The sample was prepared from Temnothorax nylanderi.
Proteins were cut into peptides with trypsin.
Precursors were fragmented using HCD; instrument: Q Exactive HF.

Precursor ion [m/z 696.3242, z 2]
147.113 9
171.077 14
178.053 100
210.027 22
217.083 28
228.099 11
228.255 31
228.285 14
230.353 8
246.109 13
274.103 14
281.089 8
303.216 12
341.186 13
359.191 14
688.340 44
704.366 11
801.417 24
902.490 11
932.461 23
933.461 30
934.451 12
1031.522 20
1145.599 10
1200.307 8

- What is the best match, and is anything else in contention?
    TDGSETLGNQNQK 0.99

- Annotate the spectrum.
  - 147.113: y1
- 688.340: y6
- 801.417: y7
- 1031.522: y9
- 217.083: b2
- 274.103: b3
- 246.109: a3

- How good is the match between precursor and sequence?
  Calc. m/z 696.3235, error +1.0 ppm.